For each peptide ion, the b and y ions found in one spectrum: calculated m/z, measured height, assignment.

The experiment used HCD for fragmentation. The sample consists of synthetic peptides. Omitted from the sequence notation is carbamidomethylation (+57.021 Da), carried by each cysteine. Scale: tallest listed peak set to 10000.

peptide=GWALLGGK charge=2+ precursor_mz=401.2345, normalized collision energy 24
147.113; 132 (y1)
204.134; 346 (y2)
244.108; 4170 (b2)
261.156; 1501 (y3)
315.145; 884 (b3)
372.724; 174 (y7++)
374.240; 1639 (y4)
428.229; 157 (b4)
487.324; 2079 (y5)
541.313; 28 (b5)
558.361; 10000 (y6)

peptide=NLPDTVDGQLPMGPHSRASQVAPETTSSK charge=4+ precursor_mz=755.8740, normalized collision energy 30
147.113; 1222 (y1)
228.134; 1847 (b2)
234.145; 579 (y2)
321.177; 831 (y3)
325.187; 463 (b3)
422.225; 890 (y4)
523.272; 1069 (y5)
652.315; 777 (y6)
656.658; 2281 (y19+++)
724.871; 607 (y14++)
749.368; 4062 (y7)
756.046; 1279 (y22+++)
794.389; 733 (y23+++)
820.405; 1685 (y8)
841.926; 1362 (y16++)
870.437; 3167 (y17++)
931.787; 1215 (y27+++)
935.957; 1173 (y18++)
940.437; 627 (b9)
984.484; 10000 (y19++)
1041.026; 1198 (y20++)
1133.566; 1150 (y22++)
1134.564; 964 (y11)
1191.079; 848 (y23++)
1348.651; 411 (y26++)

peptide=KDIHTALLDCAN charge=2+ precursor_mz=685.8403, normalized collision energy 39
133.061; 10000 (y1)
204.098; 2042 (y2)
244.129; 1343 (b2)
333.682; 2051 (b6++)
357.213; 1101 (b3)
364.129; 854 (y3)
390.224; 2566 (b7++)
446.766; 651 (b8++)
479.155; 161 (y4)
494.272; 3596 (b4)
504.280; 1145 (b9++)
595.320; 1093 (b5)
666.357; 3594 (b6)
779.441; 4321 (b7)
892.525; 1321 (b8)
1007.552; 1976 (b9)
1167.583; 291 (b10)

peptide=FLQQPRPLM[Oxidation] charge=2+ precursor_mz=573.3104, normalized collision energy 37
166.053; 1486 (y1)
261.160; 1855 (b2)
279.137; 210 (y2)
315.176; 415 (y5++)
376.190; 1174 (y3)
389.218; 1210 (b3)
517.277; 143 (b4)
532.291; 424 (y4)
614.330; 116 (b5)
629.344; 10000 (y5)
757.403; 2576 (y6)
770.431; 266 (b6)
885.461; 2720 (y7)
980.568; 112 (b8)
998.545; 324 (y8)